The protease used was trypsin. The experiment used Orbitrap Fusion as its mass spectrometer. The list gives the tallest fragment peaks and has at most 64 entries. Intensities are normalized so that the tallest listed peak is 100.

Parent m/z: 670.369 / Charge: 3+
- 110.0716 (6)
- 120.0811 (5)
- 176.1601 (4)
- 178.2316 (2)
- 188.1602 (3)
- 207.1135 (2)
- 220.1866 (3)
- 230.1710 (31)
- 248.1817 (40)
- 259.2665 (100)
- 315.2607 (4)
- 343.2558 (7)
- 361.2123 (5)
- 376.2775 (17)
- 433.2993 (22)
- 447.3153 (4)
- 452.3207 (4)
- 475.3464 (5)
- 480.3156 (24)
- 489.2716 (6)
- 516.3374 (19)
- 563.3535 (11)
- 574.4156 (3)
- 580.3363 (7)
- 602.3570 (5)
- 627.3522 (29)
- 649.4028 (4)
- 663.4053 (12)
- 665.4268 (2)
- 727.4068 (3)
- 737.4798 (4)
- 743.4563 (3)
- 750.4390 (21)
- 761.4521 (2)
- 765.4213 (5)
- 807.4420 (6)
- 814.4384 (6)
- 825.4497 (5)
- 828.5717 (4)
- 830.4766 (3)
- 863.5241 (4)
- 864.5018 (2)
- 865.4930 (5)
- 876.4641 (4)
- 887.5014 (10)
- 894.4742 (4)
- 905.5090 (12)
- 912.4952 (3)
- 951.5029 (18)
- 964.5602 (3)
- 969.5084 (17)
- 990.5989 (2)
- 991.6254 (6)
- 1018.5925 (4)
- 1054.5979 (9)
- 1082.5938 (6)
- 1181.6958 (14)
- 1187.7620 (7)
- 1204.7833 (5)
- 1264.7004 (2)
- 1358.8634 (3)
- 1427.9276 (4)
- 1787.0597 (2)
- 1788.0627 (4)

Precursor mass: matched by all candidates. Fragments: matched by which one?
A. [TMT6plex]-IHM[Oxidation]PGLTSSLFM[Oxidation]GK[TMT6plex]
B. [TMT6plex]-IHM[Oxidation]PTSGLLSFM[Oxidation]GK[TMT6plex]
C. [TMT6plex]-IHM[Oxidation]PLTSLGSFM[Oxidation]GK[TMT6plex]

Selected: B, [TMT6plex]-IHM[Oxidation]PTSGLLSFM[Oxidation]GK[TMT6plex].

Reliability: 0.99
Marked peaks:
immonium H: 110.0716
immonium F: 120.0811
intact tag: 230.1710
a1: 315.2607
b1: 343.2558
y1: 376.2775
y2: 433.2993
a2: 452.3207
b2: 480.3156
y3-CH4SO: 516.3374
b3-CH4SO: 563.3535
y3: 580.3363
b3: 627.3522
y4-CH4SO: 663.4053
y4: 727.4068
y5-CH4SO: 750.4390
b5-CH4SO: 761.4521
b5-H2O: 807.4420
y5: 814.4384
b5: 825.4497
y6-CH4SO: 863.5241
b6-H2O: 894.4742
b7-CH4SO: 905.5090
b6: 912.4952
b7-H2O: 951.5029
b7: 969.5084
b8-CH4SO: 1018.5925
a8: 1054.5979
b8: 1082.5938
b10-H2O: 1264.7004